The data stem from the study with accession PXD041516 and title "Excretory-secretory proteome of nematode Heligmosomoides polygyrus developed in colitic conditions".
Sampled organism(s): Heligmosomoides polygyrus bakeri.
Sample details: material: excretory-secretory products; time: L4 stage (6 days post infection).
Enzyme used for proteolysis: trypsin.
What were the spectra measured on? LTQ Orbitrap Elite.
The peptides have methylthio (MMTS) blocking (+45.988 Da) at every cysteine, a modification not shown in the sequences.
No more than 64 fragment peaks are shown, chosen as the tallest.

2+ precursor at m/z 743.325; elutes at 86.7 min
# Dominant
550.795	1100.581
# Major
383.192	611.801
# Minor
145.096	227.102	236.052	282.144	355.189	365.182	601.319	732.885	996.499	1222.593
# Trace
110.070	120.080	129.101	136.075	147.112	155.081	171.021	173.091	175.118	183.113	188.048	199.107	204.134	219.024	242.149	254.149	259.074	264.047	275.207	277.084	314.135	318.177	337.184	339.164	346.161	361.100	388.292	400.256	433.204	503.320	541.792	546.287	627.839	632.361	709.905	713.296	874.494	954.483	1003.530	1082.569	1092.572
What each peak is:
- 147.112: y(1)
- 318.177: y(3)
- 433.204: y(4)
- 546.287: y(5)
- 996.499: y(9)
- 1222.593: y(11)
- 611.801: y(11)²⁺
- 264.047: b(2)
- 361.100: b(3)
- 129.101: y(1)-H2O
- 236.052: a(2)
- 136.075: immonium Y
Rank 1: NCPESYSILDGNK, 0.90
PTMs: only the fixed ones; Theoretical neutral mass: 1484.6276 Da; Matched intensity: 20%; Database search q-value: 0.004; Precursor neutral mass: 1484.635 Da; Cleavage: one end was not made by the enzyme